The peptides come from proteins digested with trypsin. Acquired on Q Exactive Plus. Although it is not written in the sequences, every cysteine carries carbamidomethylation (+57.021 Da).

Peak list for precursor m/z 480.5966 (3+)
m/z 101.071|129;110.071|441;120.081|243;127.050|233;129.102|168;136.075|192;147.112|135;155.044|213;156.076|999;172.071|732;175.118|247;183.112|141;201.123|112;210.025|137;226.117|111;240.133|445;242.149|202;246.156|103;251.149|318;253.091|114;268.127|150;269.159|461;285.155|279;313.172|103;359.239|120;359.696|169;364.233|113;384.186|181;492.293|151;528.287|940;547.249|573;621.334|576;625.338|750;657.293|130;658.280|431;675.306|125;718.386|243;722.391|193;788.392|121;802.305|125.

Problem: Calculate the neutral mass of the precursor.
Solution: Multiplying (m/z − 1.00728) by 3 gives a neutral mass of 1438.768 Da.

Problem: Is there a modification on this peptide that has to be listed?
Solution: None to report.

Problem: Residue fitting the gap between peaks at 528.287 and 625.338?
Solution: Gap of 97.051 observed, consistent with residue mass 97.053 for proline (P).

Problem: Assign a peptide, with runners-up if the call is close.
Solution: LHLQEPPPPQAGR
Estimated confidence: almost certain, 99%

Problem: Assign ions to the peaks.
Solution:
y1	175.118
y5	528.287
y6	625.338
y6^2	313.172
y7	722.391
b2	251.149
b3	364.233
b4	492.293
b5	621.334
b6	718.386
b6^2	359.696
imm(Q)	101.071
imm(H)	110.071